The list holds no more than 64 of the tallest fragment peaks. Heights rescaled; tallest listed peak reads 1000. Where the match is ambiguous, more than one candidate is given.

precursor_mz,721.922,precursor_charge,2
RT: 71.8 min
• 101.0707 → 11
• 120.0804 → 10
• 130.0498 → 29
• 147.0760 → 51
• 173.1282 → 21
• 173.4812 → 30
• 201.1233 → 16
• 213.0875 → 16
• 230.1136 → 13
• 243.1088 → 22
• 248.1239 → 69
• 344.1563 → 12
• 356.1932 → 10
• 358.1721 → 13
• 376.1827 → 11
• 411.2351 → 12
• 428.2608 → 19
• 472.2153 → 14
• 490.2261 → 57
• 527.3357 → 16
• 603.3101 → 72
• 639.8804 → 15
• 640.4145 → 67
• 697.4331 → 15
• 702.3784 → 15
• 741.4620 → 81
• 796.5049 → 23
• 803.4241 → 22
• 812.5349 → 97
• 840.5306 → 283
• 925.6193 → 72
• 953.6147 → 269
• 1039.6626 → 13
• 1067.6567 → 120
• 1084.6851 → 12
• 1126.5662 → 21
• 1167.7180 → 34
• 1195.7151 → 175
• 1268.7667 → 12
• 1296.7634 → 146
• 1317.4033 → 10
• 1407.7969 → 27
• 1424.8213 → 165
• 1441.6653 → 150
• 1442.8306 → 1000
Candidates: {"SIARVLTVINQTQ": "secure"}
PTMs: none; Formula: C62H111N19O20; Matched intensity: 86%; Cleavages seen: 10 of 12; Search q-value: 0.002; From protein: Large ribosomal subunit protein uL29 (RPL35, P42766); Residues: 53-65; Species: Homo sapiens
Assigned peaks:
parent: 1442.83
b8: 840.53
b9: 953.61
b11: 1195.72
b12: 1296.76
b10: 1067.66
a8: 812.53
b7: 741.46
y5: 603.31
a9: 925.62
y2: 248.12
b6: 640.41
y4: 490.23
y1: 147.08
a11: 1167.72
y1-NH3: 130.05
y7: 803.42
internal NQ: 243.11
a2: 173.13
b4: 428.26
b2: 201.12
b5: 527.34
y6: 702.38
b12-H2O++: 639.88
y4-H2O: 472.22
a10: 1039.66
y2-H2O: 230.11
y3-H2O: 358.17
a12: 1268.77
b4-NH3: 411.24
internal NQT: 344.16
y3: 376.18
Imm-Q: 101.07
internal INQ: 356.19

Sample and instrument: Species sampled: Homo sapiens. Recorded for this sample: run type: fraction series; strain: SK-N-MC expressing HLA-A*02:01; material: cells; health: Ewing sarcoma; treatment: untreated; extract: HLA class I peptides (bb7.2 immunoprecipitation); fraction: 4. No enzymatic digestion preceded the measurement of these peptides. Spectra from Orbitrap Fusion.